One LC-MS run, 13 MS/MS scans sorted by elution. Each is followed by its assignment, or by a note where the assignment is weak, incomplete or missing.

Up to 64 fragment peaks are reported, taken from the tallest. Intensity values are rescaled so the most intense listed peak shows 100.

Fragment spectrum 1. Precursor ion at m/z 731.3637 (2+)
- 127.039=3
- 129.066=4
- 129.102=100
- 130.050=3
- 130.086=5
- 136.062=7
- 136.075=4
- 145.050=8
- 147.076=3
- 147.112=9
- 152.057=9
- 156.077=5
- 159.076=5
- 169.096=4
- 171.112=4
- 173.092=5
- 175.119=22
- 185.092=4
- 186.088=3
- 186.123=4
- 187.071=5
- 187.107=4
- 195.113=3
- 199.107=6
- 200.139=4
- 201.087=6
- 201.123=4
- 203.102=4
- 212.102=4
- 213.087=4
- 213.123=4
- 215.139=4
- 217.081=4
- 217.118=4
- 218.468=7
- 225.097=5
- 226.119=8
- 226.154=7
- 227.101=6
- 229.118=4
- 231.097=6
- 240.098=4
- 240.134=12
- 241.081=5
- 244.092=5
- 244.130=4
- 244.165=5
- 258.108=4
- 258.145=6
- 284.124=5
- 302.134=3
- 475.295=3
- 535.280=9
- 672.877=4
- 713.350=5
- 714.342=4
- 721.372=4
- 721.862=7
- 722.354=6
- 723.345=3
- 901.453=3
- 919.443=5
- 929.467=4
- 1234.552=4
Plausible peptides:
1) KVEADGEDDRTVK: 55%
2) something else: 45%
Peak identities:
147.112  y(1)
919.443  y(8)
1234.552  y(11)
129.102  y(1)-H2O
130.086  y(1)-NH3
901.453  y(8)-H2O
722.354  precursor-H2O++

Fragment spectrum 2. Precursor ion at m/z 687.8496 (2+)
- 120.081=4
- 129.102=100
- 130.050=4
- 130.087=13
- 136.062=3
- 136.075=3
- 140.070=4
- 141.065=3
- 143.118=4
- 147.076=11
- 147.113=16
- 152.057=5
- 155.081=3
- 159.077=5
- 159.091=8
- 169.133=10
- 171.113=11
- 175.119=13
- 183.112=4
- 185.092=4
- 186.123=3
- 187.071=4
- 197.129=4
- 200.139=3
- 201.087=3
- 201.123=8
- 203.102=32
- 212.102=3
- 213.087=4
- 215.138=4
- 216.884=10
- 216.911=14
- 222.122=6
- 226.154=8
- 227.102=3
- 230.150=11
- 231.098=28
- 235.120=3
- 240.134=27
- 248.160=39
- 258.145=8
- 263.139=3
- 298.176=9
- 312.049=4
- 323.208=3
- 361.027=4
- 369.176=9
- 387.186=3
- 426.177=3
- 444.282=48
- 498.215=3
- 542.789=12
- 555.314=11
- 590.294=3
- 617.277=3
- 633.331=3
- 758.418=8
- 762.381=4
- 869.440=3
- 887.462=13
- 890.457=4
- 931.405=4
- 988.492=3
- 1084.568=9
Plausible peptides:
1) TEEKEWQPVTK: 90%
Monoisotopic mass: 1373.6827 Da
Peak identities:
147.113  y(1)
248.160  y(2)
444.282  y(4)
758.418  y(6)
887.462  y(7)
231.098  b(2)
617.277  b(5)
129.102  y(1)-H2O
130.087  y(1)-NH3
230.150  y(2)-H2O
555.314  y(5)-NH3
213.087  b(2)-H2O
203.102  a(2)
298.176  internal-PVT
369.176  internal-EEK-H2O
387.186  internal-EEK
159.091  immonium W

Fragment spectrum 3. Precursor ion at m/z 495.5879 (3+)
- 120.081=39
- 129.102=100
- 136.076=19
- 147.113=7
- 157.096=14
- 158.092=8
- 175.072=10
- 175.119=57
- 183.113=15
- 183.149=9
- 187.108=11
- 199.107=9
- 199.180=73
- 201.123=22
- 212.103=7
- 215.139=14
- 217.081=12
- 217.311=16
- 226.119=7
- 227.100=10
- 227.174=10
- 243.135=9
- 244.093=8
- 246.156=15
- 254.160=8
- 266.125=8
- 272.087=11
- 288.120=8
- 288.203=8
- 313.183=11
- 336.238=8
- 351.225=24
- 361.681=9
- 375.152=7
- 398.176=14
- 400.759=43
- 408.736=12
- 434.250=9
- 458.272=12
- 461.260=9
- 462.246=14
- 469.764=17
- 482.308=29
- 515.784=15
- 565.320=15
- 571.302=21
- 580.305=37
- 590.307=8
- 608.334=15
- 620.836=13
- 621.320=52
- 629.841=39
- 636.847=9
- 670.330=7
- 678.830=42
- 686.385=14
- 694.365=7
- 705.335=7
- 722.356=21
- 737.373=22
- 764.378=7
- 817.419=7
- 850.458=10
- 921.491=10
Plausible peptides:
1) KDSSEAIEFFRR: 99%
Monoisotopic mass: 1483.7419 Da
Peak identities:
175.119  y(1)
313.183  y(4)++
434.250  y(6)++
469.764  y(7)++
621.320  y(10)++
678.830  y(11)++
158.092  y(1)-NH3
461.260  y(3)-NH3
608.334  y(4)-NH3
737.373  y(5)-NH3
850.458  y(6)-NH3
921.491  y(7)-NH3
226.119  b(2)-H2O
227.100  b(2)-NH3
288.120  internal-SEA
375.152  internal-SSEA
120.081  immonium F

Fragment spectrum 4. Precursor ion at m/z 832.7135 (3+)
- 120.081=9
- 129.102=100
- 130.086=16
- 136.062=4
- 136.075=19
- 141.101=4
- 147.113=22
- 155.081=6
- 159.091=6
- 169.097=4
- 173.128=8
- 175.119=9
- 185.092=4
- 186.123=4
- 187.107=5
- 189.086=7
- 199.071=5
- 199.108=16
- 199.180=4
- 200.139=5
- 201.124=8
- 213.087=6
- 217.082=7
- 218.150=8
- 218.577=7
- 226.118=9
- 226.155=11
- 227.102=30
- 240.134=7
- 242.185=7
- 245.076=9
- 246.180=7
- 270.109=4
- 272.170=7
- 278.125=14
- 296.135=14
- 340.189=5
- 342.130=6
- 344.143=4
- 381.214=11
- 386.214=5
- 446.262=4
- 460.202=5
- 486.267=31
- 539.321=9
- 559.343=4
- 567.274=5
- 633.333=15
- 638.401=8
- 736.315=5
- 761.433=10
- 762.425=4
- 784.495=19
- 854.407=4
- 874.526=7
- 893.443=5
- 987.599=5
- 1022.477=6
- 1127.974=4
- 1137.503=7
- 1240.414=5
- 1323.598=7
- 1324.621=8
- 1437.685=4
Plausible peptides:
1) SAHPEDEDEDDEETLPKLAEVK: 90%
Monoisotopic mass: 2495.1187 Da
Peak identities:
147.113  y(1)
246.180  y(2)
446.262  y(4)
559.343  y(5)
784.495  y(7)
296.135  b(3)
1240.414  b(11)
129.102  y(1)-H2O
130.086  y(1)-NH3
278.125  b(3)-H2O

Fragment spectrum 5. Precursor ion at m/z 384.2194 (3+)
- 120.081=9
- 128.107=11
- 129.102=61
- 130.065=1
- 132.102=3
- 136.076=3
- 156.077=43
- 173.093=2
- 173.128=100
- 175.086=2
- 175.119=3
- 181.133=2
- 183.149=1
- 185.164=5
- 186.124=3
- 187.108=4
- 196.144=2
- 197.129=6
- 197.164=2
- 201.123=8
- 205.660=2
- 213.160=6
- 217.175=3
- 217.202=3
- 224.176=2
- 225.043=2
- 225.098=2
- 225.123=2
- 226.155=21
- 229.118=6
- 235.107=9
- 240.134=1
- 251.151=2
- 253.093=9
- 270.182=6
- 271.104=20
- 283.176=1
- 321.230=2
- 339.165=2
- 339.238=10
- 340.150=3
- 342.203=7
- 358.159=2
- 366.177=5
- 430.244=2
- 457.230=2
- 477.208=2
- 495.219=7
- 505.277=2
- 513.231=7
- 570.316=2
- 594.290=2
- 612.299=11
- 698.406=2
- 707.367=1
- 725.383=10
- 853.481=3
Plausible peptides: unknown

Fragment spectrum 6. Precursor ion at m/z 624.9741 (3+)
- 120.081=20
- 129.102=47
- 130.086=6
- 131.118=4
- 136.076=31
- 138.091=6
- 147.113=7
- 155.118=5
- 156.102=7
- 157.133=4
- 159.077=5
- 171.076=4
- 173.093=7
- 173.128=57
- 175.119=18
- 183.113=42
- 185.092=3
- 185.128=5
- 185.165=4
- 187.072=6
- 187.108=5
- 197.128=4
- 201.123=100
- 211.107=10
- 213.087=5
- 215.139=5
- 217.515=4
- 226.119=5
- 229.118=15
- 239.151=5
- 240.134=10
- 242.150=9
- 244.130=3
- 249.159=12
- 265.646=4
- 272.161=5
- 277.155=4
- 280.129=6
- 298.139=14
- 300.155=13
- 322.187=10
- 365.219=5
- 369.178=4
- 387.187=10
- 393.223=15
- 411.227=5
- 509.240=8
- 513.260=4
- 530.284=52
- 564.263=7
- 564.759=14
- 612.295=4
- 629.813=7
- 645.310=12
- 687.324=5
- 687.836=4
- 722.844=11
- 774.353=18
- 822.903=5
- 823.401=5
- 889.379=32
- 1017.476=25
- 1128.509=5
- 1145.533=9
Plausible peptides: no peptide assigned

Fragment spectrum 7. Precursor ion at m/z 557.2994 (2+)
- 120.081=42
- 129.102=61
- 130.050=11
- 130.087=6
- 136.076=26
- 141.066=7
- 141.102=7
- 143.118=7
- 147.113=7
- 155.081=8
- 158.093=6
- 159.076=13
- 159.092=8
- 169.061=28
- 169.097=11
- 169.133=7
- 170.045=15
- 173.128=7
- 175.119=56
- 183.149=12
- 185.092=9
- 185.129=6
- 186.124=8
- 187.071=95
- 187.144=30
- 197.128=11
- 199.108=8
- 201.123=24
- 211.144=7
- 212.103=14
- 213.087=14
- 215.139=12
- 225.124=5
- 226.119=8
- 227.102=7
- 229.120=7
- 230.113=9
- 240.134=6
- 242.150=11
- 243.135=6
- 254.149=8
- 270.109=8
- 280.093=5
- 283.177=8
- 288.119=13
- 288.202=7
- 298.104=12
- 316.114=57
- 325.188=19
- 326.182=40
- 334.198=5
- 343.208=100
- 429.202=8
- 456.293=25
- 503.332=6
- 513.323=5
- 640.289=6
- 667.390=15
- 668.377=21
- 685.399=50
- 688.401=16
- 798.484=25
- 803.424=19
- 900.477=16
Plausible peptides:
1) [+42.0106]-SGELQTIPAR: 95%
Monoisotopic mass: 1112.5826 Da
Peak identities:
175.119  y(1)
343.208  y(3)
456.293  y(4)
685.399  y(6)
798.484  y(7)
130.050  b(1)
187.071  b(2)
316.114  b(3)
429.202  b(4)
158.093  y(1)-NH3
326.182  y(3)-NH3
667.390  y(6)-H2O
668.377  y(6)-NH3
334.198  y(6)-H2O++
169.061  b(2)-H2O
298.104  b(3)-H2O
640.289  b(6)-H2O
159.076  a(2)
288.119  a(3)
141.102  internal-PA-CO
169.097  internal-PA
183.149  internal-IP-CO
187.144  internal-TI-CO
197.128  internal-TI-H2O
211.144  internal-IP
212.103  internal-QT-H2O
215.139  internal-TI
225.124  internal-EL-H2O
230.113  internal-QT
242.150  internal-LQ
243.135  internal-EL

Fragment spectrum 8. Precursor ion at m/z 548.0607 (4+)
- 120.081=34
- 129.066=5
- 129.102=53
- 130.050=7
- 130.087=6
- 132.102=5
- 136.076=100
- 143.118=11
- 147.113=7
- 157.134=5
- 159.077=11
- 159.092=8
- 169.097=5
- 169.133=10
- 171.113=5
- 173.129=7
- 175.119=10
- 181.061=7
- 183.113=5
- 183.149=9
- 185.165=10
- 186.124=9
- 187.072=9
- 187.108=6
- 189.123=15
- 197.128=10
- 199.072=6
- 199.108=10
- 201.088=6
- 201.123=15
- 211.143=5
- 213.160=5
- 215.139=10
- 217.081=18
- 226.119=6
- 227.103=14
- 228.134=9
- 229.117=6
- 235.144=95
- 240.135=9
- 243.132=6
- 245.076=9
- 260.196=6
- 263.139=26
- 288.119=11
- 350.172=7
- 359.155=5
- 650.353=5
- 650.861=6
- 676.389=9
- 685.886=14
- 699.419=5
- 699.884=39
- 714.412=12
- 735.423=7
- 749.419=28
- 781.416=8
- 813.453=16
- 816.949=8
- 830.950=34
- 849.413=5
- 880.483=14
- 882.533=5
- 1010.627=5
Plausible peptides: none found

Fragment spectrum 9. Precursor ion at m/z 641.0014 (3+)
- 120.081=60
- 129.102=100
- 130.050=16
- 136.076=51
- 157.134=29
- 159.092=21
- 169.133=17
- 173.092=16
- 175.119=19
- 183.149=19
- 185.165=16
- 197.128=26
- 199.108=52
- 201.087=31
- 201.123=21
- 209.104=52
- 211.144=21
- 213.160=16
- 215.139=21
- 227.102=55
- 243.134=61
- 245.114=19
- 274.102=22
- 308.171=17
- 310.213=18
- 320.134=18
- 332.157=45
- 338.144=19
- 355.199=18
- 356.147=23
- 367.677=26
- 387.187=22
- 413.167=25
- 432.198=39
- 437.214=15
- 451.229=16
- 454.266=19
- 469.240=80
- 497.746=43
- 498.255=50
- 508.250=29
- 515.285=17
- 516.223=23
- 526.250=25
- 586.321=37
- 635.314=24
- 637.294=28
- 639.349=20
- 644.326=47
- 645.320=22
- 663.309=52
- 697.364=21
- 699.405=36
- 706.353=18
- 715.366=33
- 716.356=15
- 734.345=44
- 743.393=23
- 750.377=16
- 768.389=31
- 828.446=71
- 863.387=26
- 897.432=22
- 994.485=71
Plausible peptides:
1) IAKSGELEVPEEGIHAEL: 90%
Monoisotopic mass: 1919.9840 Da
Peak identities:
469.240  y(4)
639.349  y(6)
768.389  y(7)
897.432  y(8)
994.485  y(9)
497.746  y(9)++
586.321  b(6)
699.405  b(7)
828.446  b(8)
243.134  y(2)-H2O
451.229  y(4)-H2O
750.377  y(7)-H2O
157.134  a(2)
274.102  internal-SGE
308.171  internal-GIH
320.134  internal-HAE-H2O
338.144  internal-HAE
356.147  internal-PEE
387.187  internal-SGEL
413.167  internal-PEEG
437.214  internal-EGIH
526.250  internal-PEEGI
663.309  internal-PEEGIH

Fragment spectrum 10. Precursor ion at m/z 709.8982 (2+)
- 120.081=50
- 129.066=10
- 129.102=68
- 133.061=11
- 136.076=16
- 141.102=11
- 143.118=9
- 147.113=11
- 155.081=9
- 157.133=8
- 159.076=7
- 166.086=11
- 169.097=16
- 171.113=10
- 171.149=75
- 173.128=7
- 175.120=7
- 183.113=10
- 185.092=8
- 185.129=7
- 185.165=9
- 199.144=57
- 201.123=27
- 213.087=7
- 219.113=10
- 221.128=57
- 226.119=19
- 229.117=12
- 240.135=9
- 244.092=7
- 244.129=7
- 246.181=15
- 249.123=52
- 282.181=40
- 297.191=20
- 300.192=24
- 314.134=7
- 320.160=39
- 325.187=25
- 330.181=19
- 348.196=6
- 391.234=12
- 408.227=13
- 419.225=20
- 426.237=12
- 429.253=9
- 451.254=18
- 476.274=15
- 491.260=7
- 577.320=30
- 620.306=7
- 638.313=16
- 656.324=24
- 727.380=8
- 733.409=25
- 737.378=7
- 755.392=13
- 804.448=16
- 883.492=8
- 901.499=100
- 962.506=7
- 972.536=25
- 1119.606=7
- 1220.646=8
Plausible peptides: unassigned

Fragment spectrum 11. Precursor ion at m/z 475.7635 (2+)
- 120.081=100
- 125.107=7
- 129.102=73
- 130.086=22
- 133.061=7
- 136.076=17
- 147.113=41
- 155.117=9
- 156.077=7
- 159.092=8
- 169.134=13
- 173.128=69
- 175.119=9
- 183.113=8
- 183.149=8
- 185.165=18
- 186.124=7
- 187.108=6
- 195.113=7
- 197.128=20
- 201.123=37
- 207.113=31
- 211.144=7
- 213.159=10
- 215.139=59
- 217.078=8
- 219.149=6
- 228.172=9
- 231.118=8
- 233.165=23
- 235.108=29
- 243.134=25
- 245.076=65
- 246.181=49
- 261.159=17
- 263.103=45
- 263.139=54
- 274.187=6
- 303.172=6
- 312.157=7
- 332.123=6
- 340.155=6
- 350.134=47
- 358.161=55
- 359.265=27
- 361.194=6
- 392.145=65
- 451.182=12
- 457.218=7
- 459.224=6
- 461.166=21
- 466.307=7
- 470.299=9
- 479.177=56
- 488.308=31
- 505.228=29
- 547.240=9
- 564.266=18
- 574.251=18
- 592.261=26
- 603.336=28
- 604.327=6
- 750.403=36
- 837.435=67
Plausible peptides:
1) TVFDELVK: 95%
Monoisotopic mass: 949.5120 Da
Peak identities:
147.113  y(1)
246.181  y(2)
359.265  y(3)
488.308  y(4)
603.336  y(5)
750.403  y(6)
201.123  b(2)
592.261  b(5)
129.102  y(1)-H2O
130.086  y(1)-NH3
228.172  y(2)-H2O
470.299  y(4)-H2O
183.113  b(2)-H2O
574.251  b(5)-H2O
173.128  a(2)
564.266  a(5)
358.161  internal-DEL
392.145  internal-FDE
505.228  internal-FDEL
120.081  immonium F

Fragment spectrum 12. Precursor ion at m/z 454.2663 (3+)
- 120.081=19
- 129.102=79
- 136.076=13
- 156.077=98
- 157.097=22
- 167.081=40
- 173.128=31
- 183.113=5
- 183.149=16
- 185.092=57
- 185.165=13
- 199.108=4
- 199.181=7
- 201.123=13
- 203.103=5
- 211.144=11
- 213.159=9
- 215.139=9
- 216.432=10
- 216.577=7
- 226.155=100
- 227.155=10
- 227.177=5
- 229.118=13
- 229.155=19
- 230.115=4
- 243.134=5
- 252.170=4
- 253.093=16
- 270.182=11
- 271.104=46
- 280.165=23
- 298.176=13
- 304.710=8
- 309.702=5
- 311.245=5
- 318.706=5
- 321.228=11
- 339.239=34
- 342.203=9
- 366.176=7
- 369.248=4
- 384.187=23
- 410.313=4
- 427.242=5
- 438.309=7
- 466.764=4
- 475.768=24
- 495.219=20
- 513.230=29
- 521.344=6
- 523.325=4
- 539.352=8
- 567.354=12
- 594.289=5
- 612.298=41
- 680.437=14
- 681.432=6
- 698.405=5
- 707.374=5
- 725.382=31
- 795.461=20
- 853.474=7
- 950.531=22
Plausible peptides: not identified

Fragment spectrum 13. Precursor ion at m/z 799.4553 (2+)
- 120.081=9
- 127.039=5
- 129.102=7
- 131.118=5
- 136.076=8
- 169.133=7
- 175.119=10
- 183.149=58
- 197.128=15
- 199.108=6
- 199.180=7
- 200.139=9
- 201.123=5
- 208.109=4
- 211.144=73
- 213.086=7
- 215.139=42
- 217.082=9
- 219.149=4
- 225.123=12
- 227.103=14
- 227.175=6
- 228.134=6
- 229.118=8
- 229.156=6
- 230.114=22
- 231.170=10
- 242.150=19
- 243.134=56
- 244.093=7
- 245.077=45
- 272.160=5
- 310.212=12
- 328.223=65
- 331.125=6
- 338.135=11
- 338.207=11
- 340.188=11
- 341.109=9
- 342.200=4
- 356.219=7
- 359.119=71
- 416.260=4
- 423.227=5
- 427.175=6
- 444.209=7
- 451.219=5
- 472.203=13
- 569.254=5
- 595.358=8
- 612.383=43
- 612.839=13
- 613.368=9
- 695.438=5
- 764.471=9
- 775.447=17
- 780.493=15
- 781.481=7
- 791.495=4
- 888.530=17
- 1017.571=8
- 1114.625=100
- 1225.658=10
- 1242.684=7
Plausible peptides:
1) ELIQPELYPVLQR: 90%
Monoisotopic mass: 1596.8875 Da
Peak identities:
175.119  y(1)
416.260  y(3)
612.383  y(5)
775.447  y(6)
888.530  y(7)
1017.571  y(8)
1114.625  y(9)
1242.684  y(10)
243.134  b(2)
356.219  b(3)
595.358  y(5)-NH3
1225.658  y(10)-NH3
612.839  y(10)-H2O++
225.123  b(2)-H2O
338.207  b(3)-H2O
215.139  a(2)
328.223  a(3)
169.133  internal-PV-CO
197.128  internal-PV
199.108  internal-PE-CO
199.180  internal-LI-CO
227.103  internal-PE
227.175  internal-LI
242.150  internal-IQ
310.212  internal-PVL
340.188  internal-PEL
136.076  immonium Y

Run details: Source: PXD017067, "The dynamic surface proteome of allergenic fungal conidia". Sample conditions: organism: Alternaria alternata; material: resting conidia. The digesting enzyme was trypsin. What were the spectra measured on? Q Exactive.